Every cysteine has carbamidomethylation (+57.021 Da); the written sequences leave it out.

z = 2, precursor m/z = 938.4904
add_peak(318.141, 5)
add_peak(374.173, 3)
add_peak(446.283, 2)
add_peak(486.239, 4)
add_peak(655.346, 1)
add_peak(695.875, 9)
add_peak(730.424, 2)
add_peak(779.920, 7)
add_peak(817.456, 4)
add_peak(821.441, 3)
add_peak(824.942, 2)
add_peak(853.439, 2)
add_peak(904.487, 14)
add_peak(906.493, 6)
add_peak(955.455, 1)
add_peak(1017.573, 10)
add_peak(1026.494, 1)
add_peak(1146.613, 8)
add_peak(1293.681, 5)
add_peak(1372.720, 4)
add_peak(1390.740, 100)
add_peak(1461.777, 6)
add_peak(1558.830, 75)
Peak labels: y7 = 730.424, y8 +S = 817.456, y9 +S = 904.487, y10 +I = 1017.573, y11 +E = 1146.613, y12 +F = 1293.681, y13 +P = 1390.740, y13^2 = 695.875, y14 +A = 1461.777, y15 +P = 1558.830, y15^2 = 779.920, y16^2 +M(+15.99) = 853.439, b5 = 486.239, y13-H2O = 1372.720, y16-CH4SO^2 = 821.441, p-CH4SO^2 = 906.493, internal-PFE = 374.173, internal-PAPFEI = 655.346
Call: VAM(+15.99)PAPFEISSGQVTIGR
Confidence: 0.99
Mods: oxidation on M3
Elemental formula: C82H134N22O26S
Explained intensity: 96%
Precursor neutral mass: 1874.966 Da

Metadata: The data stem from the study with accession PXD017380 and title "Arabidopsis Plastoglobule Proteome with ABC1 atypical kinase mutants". The sample originates from Arabidopsis thaliana. The sample: strain: Col-0; time: 2.5 weeks growth; medium: soil, 16 hour photoperiod. Proteins were digested with trypsin. Acquired on Q Exactive.